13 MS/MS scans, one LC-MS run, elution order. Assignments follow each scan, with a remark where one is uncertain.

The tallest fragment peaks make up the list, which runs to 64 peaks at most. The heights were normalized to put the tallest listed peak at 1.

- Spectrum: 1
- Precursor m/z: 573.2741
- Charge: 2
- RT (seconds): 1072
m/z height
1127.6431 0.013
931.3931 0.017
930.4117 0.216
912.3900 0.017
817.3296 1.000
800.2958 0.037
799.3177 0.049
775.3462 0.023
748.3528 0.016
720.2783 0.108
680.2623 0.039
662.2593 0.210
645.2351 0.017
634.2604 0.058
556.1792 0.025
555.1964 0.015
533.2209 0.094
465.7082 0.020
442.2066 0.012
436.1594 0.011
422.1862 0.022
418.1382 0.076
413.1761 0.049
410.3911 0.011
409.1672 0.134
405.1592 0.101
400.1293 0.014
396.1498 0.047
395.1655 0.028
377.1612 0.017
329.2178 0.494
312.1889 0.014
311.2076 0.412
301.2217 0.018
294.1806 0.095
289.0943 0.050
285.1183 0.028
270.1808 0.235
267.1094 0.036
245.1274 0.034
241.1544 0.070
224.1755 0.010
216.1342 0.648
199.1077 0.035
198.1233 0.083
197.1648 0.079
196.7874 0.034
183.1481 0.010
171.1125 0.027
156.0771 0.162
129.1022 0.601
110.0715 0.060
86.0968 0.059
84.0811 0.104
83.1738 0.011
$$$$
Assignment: SKLPFC[Carbamidomethyl]QEH
Confidence: 99%
Could also be: nothing close
Explained intensity: 74%
Backbone bonds with an ion: 6 of 8
Taxon: Sordaria macrospora
Residues whose order the peaks leave open: S1-K2, F5-C6
Marked peaks:
* 84.0811 = immonium K-NH3
* 86.0968 = immonium L/I
* 110.0715 = immonium H
* 156.0771 = y1
* 198.1233 = b2-H2O
* 199.1077 = b2-NH3
* 216.1342 = b2
* 245.1274 = int. PF
* 267.1094 = y2-H2O
* 285.1183 = y2
* 289.0943 = int. C[Carbamidomethyl]Q
* 301.2217 = a3
* 311.2076 = b3-H2O
* 312.1889 = b3-NH3
* 329.2178 = b3
* 395.1655 = y3-H2O
* 396.1498 = y3-NH3
* 400.1293 = int. C[Carbamidomethyl]QE-H2O
* 405.1592 = int. PFC[Carbamidomethyl]
* 409.1672 = y6++
* 413.1761 = y3
* 418.1382 = int. C[Carbamidomethyl]QE
* 465.7082 = y7++
* 555.1964 = y4-H2O
* 556.1792 = y4-NH3
* 662.2593 = int. PFC[Carbamidomethyl]QE
* 720.2783 = y5
* 799.3177 = y6-H2O
* 800.2958 = y6-NH3
* 817.3296 = y6
* 930.4117 = y7

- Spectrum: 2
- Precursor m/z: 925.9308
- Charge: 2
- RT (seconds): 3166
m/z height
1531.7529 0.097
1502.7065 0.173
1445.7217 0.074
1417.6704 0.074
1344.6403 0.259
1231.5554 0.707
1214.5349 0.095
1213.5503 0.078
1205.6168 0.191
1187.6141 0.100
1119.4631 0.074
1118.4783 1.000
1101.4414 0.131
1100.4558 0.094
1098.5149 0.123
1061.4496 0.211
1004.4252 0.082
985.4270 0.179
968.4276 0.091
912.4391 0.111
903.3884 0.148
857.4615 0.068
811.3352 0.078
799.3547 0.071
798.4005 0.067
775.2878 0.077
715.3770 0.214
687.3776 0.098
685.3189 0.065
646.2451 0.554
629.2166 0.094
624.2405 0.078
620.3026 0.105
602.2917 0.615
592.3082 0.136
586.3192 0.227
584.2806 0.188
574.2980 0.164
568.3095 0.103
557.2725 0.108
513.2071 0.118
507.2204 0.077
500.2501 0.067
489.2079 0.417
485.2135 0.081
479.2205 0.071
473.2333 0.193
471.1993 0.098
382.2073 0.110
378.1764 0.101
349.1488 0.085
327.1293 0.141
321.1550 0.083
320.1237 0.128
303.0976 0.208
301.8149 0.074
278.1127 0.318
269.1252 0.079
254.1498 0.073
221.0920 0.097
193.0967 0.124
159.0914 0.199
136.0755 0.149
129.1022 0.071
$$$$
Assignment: GYGAGTIIGGTKEPDNWD
Confidence: 99%
Could also be: nothing close
Explained intensity: 68%
Backbone bonds with an ion: 12 of 17
Taxon: Sordaria macrospora
Residues whose order the peaks leave open: G1-Y2, G5-T6, P14-N16, W17-D18
Marked peaks:
* 136.0755 = immonium Y
* 159.0914 = immonium W
* 193.0967 = a2
* 221.0920 = b2
* 278.1127 = b3
* 320.1237 = y2
* 321.1550 = a4
* 327.1293 = int. PDN
* 349.1488 = b4
* 479.2205 = a6
* 489.2079 = b6-H2O
* 507.2204 = b6
* 513.2071 = int. PDNW
* 592.3082 = a7
* 602.2917 = b7-H2O
* 620.3026 = b7
* 629.2166 = y5-NH3
* 646.2451 = y5
* 715.3770 = b8-H2O
* 775.2878 = y6
* 903.3884 = y7
* 1004.4252 = y8
* 1061.4496 = y9
* 1100.4558 = y10-H2O
* 1101.4414 = y10-NH3
* 1118.4783 = y10
* 1187.6141 = b13-H2O
* 1205.6168 = b13
* 1213.5503 = y11-H2O
* 1214.5349 = y11-NH3
* 1231.5554 = y11
* 1344.6403 = y12
* 1502.7065 = y14

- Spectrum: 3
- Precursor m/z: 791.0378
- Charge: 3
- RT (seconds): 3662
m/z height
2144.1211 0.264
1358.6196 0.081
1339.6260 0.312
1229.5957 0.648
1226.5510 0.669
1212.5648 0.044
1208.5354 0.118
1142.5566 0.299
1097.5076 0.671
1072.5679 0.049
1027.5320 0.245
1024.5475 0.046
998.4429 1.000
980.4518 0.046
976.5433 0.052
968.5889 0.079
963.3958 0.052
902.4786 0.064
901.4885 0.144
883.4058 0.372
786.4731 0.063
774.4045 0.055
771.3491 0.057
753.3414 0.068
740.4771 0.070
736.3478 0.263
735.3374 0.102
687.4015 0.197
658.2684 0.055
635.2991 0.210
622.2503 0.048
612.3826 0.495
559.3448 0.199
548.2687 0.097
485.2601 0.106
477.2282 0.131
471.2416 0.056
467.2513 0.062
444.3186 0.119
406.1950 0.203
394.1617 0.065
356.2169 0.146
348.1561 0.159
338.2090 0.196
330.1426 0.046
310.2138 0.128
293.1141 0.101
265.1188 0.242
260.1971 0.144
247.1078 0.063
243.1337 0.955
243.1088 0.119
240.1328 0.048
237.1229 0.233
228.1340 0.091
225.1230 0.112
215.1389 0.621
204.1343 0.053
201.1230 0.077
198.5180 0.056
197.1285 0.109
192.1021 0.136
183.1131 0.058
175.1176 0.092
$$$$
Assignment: YTTYELNQESDGS[Dehydrated]DVQDALLK
Confidence: 55%
Could also be: YTTYELNQESD[Dehydrated]GSDVQDALLK (confidence 20%); YTTYELNQESDGSD[Dehydrated]VQDALLK (confidence 10%)
The peaks do not settle the modification site.
Taxon: Sordaria macrospora
Marked peaks under the best match:
* 237.1229 = a2
* 247.1078 = b2-H2O
* 260.1971 = y2
* 265.1188 = b2
* 348.1561 = b3-H2O
* 394.1617 = int. TYE
* 406.1950 = int. YEL
* 444.3186 = y4
* 559.3448 = y5
* 658.2684 = b5
* 687.4015 = y6
* 735.3374 = y14-NH3++
* 753.3414 = b6-H2O
* 771.3491 = b6
* 786.4731 = y7
* 901.4885 = y8
* 1027.5320 = y10
* 1142.5566 = y11
* 1212.5648 = y12-NH3
* 1229.5957 = y12
* 1358.6196 = y13

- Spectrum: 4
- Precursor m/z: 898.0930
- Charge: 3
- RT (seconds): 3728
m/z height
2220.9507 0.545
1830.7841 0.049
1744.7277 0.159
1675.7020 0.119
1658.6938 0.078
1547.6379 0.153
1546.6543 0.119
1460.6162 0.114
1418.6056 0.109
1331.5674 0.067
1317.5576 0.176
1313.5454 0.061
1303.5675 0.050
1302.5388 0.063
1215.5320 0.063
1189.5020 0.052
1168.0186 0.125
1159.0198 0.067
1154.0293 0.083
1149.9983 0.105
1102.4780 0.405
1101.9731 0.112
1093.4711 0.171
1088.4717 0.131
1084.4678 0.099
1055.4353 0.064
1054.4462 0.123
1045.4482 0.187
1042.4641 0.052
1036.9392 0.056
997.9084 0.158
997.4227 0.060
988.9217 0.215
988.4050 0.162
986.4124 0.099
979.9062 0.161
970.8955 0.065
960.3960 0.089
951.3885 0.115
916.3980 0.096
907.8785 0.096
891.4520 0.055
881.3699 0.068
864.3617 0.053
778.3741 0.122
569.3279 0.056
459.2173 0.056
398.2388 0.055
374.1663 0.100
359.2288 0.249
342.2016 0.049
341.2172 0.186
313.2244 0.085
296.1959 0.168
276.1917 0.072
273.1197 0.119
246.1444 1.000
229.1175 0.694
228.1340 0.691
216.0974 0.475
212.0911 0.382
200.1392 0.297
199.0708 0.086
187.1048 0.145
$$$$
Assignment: SQGTSQTSSSHTQTQESSSGLGGLLNI
Confidence: 99%
Could also be: nothing close
Explained intensity: 67%
Backbone bonds with an ion: 15 of 26
Taxon: Sordaria macrospora
Residues whose order the peaks leave open: S1-Q2, S5-S9, S17-G20, L21-G23, N26-I27
Marked peaks:
* 199.0708 = b2-NH3
* 216.0974 = b2
* 228.1340 = y2-H2O
* 229.1175 = y2-NH3
* 246.1444 = y2
* 273.1197 = b3
* 341.2172 = y3-H2O
* 342.2016 = y3-NH3
* 359.2288 = y3
* 374.1663 = b4
* 398.2388 = int. GLLN
* 459.2173 = int. TQTQ
* 569.3279 = y6-NH3
* 864.3617 = b9
* 916.3980 = b18-H2O++
* 951.3885 = b10
* 960.3960 = b19-NH3++
* 988.4050 = b20-H2O++
* 988.9217 = b20-NH3++
* 997.4227 = b20++
* 1045.4482 = b21-NH3++
* 1088.4717 = b11
* 1101.9731 = b23-H2O++
* 1102.4780 = b23-NH3++
* 1159.0198 = b24-NH3++
* 1189.5020 = b12
* 1215.5320 = b25-NH3++
* 1317.5576 = b13
* 1418.6056 = b14
* 1546.6543 = b15
* 1658.6938 = b16-NH3
* 1675.7020 = b16
* 1744.7277 = b17-H2O
* 2220.9507 = b23

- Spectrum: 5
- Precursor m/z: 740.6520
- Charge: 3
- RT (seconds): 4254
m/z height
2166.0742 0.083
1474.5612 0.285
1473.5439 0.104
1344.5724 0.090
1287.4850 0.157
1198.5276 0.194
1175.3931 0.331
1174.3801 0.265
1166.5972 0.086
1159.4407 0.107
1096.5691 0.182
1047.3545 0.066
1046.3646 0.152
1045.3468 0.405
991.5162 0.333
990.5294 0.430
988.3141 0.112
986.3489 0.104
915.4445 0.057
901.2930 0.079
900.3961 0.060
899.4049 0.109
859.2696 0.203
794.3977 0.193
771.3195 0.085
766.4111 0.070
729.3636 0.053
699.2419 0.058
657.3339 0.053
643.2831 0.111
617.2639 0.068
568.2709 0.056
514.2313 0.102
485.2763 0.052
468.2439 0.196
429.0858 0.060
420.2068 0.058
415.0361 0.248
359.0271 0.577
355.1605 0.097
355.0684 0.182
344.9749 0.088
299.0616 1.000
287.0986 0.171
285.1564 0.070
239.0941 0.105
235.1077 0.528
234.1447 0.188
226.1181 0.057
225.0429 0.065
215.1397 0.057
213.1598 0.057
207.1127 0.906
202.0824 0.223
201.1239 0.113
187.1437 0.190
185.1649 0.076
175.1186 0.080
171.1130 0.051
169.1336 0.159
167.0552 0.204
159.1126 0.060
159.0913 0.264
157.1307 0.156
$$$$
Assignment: YALDNGISVIWC[Glutathione]C[Carbamidomethyl]GESK
Confidence: 40%
Could also be: nothing close
Marked peaks:
* 159.0913 = immonium W
* 207.1127 = a2
* 234.1447 = y2
* 235.1077 = b2
* 285.1564 = int. NGI
* 287.0986 = int. DNG
* 420.2068 = y4
* 617.2639 = b6-NH3
* 729.3636 = b7-H2O
* 915.4445 = b9-H2O
* 988.3141 = y6
* 1174.3801 = y7
* 1175.3931 = y7 13C
* 1287.4850 = y8

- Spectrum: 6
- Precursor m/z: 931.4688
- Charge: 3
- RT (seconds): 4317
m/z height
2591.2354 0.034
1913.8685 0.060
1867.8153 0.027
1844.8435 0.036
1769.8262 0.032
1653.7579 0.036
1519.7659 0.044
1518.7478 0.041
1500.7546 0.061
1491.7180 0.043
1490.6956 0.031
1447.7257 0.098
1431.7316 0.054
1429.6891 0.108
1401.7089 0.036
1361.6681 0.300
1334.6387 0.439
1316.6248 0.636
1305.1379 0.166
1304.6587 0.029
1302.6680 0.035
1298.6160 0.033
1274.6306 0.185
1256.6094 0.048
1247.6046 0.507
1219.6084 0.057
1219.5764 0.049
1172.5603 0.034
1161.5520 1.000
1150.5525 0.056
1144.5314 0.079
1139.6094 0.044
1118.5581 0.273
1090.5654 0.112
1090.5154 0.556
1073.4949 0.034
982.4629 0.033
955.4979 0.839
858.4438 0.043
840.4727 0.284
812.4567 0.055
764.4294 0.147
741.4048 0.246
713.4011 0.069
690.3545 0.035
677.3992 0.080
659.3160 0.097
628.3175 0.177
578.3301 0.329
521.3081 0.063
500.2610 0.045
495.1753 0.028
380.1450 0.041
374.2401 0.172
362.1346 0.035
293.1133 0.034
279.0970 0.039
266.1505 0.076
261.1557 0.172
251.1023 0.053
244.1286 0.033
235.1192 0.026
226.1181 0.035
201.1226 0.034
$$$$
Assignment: IAPPAPHQIVDYESLANN[Ammonia-loss]DSVGFLNK
Confidence: 40%
Could also be: IAPPAPHQIVDYESLAN[Ammonia-loss]NDSVGFLNK (confidence 35%)
The peaks do not settle the modification site.
Marked peaks under the best match:
* 201.1226 = int. SL
* 235.1192 = int. PH
* 244.1286 = y2-NH3
* 251.1023 = int. DY-CO
* 261.1557 = y2
* 266.1505 = int. APP
* 279.0970 = int. DY
* 293.1133 = int. YE
* 362.1346 = int. YES-H2O
* 374.2401 = y3
* 380.1450 = int. YES
* 495.1753 = int. DYES
* 500.2610 = int. PPAPH
* 521.3081 = y4
* 578.3301 = y5
* 628.3175 = int. PPAPHQ
* 677.3992 = y6
* 690.3545 = int. PHQIVD
* 764.4294 = y7
* 812.4567 = b8
* 982.4629 = y18-NH3++
* 1073.4949 = y10-NH3
* 1090.5154 = y10
* 1139.6094 = b11
* 1144.5314 = y11-NH3
* 1161.5520 = y11
* 1247.6046 = y23-NH3++
* 1256.6094 = y12-H2O
* 1274.6306 = y12
* 1302.6680 = b12
* 1304.6587 = y24++
* 1361.6681 = y13
* 1431.7316 = b13
* 1490.6956 = y14
* 1500.7546 = b14-H2O
* 1518.7478 = b14
* 1653.7579 = y15
* 2591.2354 = y24-NH3

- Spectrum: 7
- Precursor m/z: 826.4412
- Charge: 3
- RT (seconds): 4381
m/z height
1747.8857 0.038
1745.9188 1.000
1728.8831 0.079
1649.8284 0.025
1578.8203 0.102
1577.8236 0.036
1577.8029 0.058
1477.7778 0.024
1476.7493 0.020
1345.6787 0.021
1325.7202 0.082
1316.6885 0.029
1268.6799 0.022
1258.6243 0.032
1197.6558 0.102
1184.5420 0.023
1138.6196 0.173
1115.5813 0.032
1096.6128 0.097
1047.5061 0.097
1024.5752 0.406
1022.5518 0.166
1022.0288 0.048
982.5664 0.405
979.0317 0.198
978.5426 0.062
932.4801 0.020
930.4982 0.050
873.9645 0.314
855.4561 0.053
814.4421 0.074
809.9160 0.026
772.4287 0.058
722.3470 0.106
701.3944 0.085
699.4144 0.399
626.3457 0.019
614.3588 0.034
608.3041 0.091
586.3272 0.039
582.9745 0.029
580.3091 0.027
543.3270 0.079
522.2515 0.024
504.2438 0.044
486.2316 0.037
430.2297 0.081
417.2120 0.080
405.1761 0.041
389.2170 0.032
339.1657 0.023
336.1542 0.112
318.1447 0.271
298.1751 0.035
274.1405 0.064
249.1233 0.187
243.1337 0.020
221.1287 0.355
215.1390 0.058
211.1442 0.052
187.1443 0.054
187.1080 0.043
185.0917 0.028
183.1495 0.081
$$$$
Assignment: TFSVSPLPATD[Dehydrated]GALNPIDLRPGEK
Confidence: 70%
Could also be: TFSVSPLPAT[Dehydrated]DGALNPIDLRPGEK (confidence 20%)
The peaks do not settle the modification site.
Taxon: Sordaria macrospora
Marked peaks under the best match:
* 183.1495 = int. PL-CO
* 185.0917 = int. SP
* 187.1080 = int. SV
* 211.1442 = int. PL
* 221.1287 = a2
* 249.1233 = b2
* 274.1405 = int. SVS
* 298.1751 = int. SPL
* 318.1447 = b3-H2O
* 336.1542 = b3
* 339.1657 = int. D[Dehydrated]GAL
* 417.2120 = b4-H2O
* 430.2297 = y4
* 504.2438 = b5-H2O
* 522.2515 = b5
* 586.3272 = y5
* 626.3457 = y11++
* 699.4144 = y6
* 814.4421 = y7
* 978.5426 = y19++
* 1022.0288 = y20++
* 1024.5752 = y9
* 1138.6196 = y10
* 1577.8236 = y15
* 1728.8831 = y17-NH3
* 1745.9188 = y17

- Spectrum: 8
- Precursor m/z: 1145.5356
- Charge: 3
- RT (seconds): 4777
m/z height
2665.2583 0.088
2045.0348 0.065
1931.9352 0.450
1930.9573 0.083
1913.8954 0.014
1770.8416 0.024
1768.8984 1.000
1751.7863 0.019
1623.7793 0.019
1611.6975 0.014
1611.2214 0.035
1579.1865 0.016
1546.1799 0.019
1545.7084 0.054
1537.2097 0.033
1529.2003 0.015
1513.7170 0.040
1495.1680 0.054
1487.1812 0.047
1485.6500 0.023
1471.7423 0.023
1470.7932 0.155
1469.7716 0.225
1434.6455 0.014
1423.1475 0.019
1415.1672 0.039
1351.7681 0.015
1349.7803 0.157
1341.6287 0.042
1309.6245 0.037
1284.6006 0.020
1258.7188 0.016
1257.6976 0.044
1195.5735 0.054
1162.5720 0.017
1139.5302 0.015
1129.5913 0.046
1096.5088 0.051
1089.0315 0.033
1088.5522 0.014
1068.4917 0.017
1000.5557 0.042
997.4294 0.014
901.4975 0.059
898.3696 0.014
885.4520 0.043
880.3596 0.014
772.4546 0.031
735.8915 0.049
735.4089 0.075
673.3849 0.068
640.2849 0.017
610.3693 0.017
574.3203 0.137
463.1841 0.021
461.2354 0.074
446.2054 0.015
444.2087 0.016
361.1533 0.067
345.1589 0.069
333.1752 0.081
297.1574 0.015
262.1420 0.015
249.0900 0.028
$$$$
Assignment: NVMTGSYNN[Deamidated]NFM[Oxidation]IYPSDPDKEVEVVLQADK
Confidence: 45%
Could also be: NVMTGSYNNN[Deamidated]FM[Oxidation]IYPSDPDKEVEVVLQADK (confidence 45%); NVMTGSYN[Deamidated]NNFM[Oxidation]IYPSDPDKEVEVVLQADK (confidence 5%)
The peaks do not settle the modification site.
Taxon: Sordaria macrospora
Marked peaks under the best match:
* 262.1420 = y2
* 333.1752 = y3
* 345.1589 = b3
* 444.2087 = y4-NH3
* 446.2054 = b4
* 461.2354 = y4
* 463.1841 = int. YPSD
* 574.3203 = y5
* 673.3849 = y6
* 735.4089 = y13++
* 772.4546 = y7
* 901.4975 = y8
* 1000.5557 = y9
* 1129.5913 = y10
* 1139.5302 = precursor-H2O+++
* 1257.6976 = y11
* 1284.6006 = y22++
* 1309.6245 = y23-CH4SO++
* 1341.6287 = y23++
* 1423.1475 = y24++
* 1469.7716 = y13
* 1495.1680 = y26++
* 1513.7170 = y27-CH4SO++
* 1537.2097 = y27-NH3++
* 1545.7084 = y27++
* 1611.2214 = y28++
* 1768.8984 = y16
* 1931.9352 = y17
* 2045.0348 = y18
* 2665.2583 = y23-NH3

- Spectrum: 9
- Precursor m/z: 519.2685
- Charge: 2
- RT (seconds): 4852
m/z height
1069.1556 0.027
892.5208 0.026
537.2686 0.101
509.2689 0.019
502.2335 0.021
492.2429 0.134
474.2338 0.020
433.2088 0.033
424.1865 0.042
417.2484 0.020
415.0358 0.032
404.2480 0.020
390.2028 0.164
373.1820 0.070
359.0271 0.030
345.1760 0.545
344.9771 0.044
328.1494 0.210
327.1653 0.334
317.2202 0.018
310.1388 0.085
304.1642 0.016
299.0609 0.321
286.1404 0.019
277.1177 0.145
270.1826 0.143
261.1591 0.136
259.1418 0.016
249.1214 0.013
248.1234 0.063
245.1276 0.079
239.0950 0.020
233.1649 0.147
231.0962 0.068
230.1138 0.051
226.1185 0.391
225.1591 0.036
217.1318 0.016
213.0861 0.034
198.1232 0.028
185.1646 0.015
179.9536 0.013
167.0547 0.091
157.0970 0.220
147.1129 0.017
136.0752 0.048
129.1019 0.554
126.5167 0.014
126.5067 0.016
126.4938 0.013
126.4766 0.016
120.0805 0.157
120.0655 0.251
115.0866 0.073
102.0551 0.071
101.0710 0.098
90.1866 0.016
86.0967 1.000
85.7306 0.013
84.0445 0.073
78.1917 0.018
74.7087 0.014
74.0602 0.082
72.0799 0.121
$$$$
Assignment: GVIFEFPQT
Confidence: 99%
Could also be: nothing close
Explained intensity: 81%
Backbone bonds with an ion: 7 of 8
Taxon: Sordaria macrospora
Residues whose order the peaks leave open: G1-V2
Marked peaks:
* 72.0799 = immonium V
* 74.0602 = immonium T
* 84.0445 = immonium E-H2O
* 86.0967 = immonium L/I
* 101.0710 = immonium Q
* 102.0551 = y1-H2O
* 120.0655 = y1
* 120.0805 = immonium F
* 129.1019 = a2
* 157.0970 = b2
* 198.1232 = int. PQ-CO
* 217.1318 = int. FP-CO
* 226.1185 = int. PQ
* 230.1138 = y2-H2O
* 231.0962 = y2-NH3
* 233.1649 = int. IF-CO
* 245.1276 = int. FP
* 248.1234 = y2
* 249.1214 = int. FE-CO
* 261.1591 = int. IF
* 270.1826 = b3
* 277.1177 = int. FE
* 327.1653 = y3-H2O
* 328.1494 = y3-NH3
* 345.1760 = y3
* 390.2028 = int. IFE
* 417.2484 = b4
* 424.1865 = int. FEF
* 474.2338 = y4-H2O
* 492.2429 = y4
* 537.2686 = int. IFEF

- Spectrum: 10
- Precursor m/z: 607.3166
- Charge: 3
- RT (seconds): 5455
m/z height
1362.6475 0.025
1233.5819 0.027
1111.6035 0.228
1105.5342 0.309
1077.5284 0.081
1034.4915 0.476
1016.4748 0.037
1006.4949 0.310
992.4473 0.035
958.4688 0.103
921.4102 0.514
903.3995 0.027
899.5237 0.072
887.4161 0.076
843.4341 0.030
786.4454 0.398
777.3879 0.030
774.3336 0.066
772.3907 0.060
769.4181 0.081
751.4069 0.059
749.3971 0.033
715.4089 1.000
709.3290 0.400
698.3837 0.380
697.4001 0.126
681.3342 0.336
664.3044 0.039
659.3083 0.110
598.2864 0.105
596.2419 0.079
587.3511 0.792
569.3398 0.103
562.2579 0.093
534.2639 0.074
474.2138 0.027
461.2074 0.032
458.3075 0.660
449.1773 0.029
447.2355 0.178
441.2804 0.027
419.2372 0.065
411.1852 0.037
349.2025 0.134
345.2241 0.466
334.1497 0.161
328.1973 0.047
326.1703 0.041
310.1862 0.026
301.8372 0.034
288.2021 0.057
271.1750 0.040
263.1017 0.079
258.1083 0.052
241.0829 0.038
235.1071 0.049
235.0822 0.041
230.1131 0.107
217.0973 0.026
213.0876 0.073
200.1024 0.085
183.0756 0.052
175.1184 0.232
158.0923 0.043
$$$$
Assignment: FDVD[Dehydrated]HLPDLAQELGIR
Confidence: 85%
Could also be: nothing close
Explained intensity: 87%
Backbone bonds with an ion: 11 of 15
Taxon: Sordaria macrospora
Residues whose order the peaks leave open: F1-D2, V3-H5, P7-D8
Marked peaks:
* 158.0923 = y1-NH3
* 175.1184 = y1
* 200.1024 = int. AQ
* 213.0876 = int. PD
* 230.1131 = int. QE-CO
* 235.0822 = int. D[Dehydrated]H
* 235.1071 = a2
* 258.1083 = int. QE
* 263.1017 = b2
* 271.1750 = y2-NH3
* 288.2021 = y2
* 326.1703 = int. LPD
* 328.1973 = y3-NH3
* 334.1497 = int. VD[Dehydrated]H
* 345.2241 = y3
* 349.2025 = y6-H2O++
* 441.2804 = y4-NH3
* 447.2355 = int. VD[Dehydrated]HL
* 449.1773 = int. DVD[Dehydrated]H
* 458.3075 = y4
* 461.2074 = b8++
* 569.3398 = y5-H2O
* 587.3511 = y5
* 596.2419 = b5
* 681.3342 = a6
* 697.4001 = y6-H2O
* 698.3837 = y6-NH3
* 709.3290 = b6
* 715.4089 = y6
* 769.4181 = y7-NH3
* 786.4454 = y7
* 899.5237 = y8
* 903.3995 = b8-H2O
* 921.4102 = b8
* 1006.4949 = a9
* 1016.4748 = b9-H2O
* 1034.4915 = b9
* 1077.5284 = a10
* 1105.5342 = b10
* 1111.6035 = y10
* 1233.5819 = b11

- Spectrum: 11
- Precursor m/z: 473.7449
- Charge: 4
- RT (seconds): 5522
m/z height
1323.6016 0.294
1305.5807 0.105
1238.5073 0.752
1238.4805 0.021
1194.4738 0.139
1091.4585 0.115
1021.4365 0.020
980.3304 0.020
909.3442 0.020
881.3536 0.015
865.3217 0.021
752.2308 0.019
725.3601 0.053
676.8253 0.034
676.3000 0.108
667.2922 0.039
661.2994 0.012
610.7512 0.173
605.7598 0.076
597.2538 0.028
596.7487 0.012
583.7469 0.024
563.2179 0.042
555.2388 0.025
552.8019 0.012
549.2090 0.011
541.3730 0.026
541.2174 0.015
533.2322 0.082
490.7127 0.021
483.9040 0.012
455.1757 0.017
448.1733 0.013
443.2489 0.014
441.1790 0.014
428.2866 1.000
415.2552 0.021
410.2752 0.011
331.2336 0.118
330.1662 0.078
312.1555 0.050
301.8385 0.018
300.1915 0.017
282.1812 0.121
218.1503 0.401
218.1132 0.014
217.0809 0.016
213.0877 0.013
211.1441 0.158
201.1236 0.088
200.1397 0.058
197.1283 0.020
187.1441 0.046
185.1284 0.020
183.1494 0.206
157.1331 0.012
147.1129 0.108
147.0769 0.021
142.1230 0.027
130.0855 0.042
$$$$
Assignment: LTDIPDDSLTELLPIAK with a calcium ion in place of two protons (+37.947 Da) (unlocalised)
Confidence: 90%
Could also be: nothing close
Taxon: Sordaria macrospora
Marked peaks:
* 130.0855 = y1-NH3
* 147.1129 = y1
* 157.1331 = int. IA-CO
* 183.1494 = int. IP-CO
* 185.1284 = int. IA
* 187.1441 = a2
* 197.1283 = b2-H2O
* 200.1397 = y2-H2O
* 201.1236 = y2-NH3
* 211.1441 = int. IP
* 217.0809 = int. TD
* 218.1503 = y2
* 282.1812 = int. PIA
* 312.1555 = b3-H2O
* 330.1662 = b3
* 331.2336 = y3
* 410.2752 = y4-H2O
* 415.2552 = a4
* 428.2866 = y4
* 443.2489 = b4
* 541.3730 = y5
* 725.3601 = y13++
* 1091.4585 = b10-H2O
* 1238.5073 = b11

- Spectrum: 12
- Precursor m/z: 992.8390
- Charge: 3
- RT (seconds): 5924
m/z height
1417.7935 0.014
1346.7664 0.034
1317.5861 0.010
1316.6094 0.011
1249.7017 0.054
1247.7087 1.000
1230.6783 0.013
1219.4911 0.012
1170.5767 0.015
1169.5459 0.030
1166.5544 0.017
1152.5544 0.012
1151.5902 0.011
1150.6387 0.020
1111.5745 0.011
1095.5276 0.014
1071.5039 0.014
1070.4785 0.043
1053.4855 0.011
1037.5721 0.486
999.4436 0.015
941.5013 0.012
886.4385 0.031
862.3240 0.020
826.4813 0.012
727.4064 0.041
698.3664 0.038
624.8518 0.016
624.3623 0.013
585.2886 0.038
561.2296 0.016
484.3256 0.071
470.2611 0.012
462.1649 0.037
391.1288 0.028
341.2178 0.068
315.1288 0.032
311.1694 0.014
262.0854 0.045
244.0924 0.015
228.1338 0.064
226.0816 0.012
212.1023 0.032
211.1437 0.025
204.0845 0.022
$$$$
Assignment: NLIEDLGDEAVM[Oxidation]NEAVPLPNVNEPVLR
Confidence: 75%
Could also be: nothing close
Marked peaks:
* 211.1437 = int. PL
* 212.1023 = int. PN
* 226.0816 = int. NE-H2O
* 228.1338 = b2
* 244.0924 = int. NE
* 262.0854 = int. M[Oxidation]N
* 311.1694 = int. PNV
* 315.1288 = int. NEA
* 341.2178 = b3
* 391.1288 = int. M[Oxidation]NE
* 462.1649 = int. M[Oxidation]NEA
* 470.2611 = b4
* 484.3256 = y4
* 585.2886 = b5
* 624.3623 = y11++
* 698.3664 = b6
* 727.4064 = y6
* 826.4813 = y7
* 999.4436 = b9
* 1037.5721 = y9
* 1053.4855 = b10-NH3
* 1111.5745 = y20++
* 1150.6387 = y10
* 1152.5544 = b11-NH3
* 1169.5459 = b11
* 1230.6783 = y11-NH3
* 1247.7087 = y11
* 1316.6094 = b12
* 1346.7664 = y12
* 1417.7935 = y13

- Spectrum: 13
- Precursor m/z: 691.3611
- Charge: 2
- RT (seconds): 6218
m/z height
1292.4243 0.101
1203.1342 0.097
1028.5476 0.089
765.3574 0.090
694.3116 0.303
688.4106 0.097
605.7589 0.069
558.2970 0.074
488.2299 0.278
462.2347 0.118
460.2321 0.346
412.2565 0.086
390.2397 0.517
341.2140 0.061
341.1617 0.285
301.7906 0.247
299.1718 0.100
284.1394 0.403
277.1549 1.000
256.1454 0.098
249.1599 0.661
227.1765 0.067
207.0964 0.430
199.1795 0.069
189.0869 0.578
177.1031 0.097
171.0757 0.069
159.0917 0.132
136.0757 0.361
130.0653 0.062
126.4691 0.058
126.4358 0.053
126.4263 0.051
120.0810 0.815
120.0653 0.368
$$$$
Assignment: LYLINAPWGFST
Confidence: 99%
Could also be: nothing close
Explained intensity: 82%
Backbone bonds with an ion: 7 of 11
Taxon: Sordaria macrospora
Residues whose order the peaks leave open: L1-Y2, I4-N5, P7-G9
Marked peaks:
* 120.0653 = y1
* 120.0810 = immonium F
* 136.0757 = immonium Y
* 159.0917 = immonium W
* 189.0869 = y2-H2O
* 199.1795 = int. LI-CO
* 207.0964 = y2
* 227.1765 = int. LI
* 249.1599 = a2
* 256.1454 = int. PW-CO
* 277.1549 = b2
* 284.1394 = int. PW
* 299.1718 = int. INA
* 341.1617 = int. PWG
* 390.2397 = b3
* 412.2565 = int. LINA
* 488.2299 = int. PWGF
* 688.4106 = b6
* 694.3116 = y6
* 765.3574 = y7
* 1028.5476 = b9

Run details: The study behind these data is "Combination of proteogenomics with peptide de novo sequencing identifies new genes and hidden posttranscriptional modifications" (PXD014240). Organism(s): Sordaria macrospora. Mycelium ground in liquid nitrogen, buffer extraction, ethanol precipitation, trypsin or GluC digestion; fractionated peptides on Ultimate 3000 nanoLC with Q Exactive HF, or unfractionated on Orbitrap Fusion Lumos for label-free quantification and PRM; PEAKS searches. Experimental condition: strain: R19027 (wild type); genotype: wild type; genome: PRJNA391581; material: mycelium; time: 7 days; medium: BMM liquid medium; method: trypsin digestion, pH 8. The digestion used trypsin.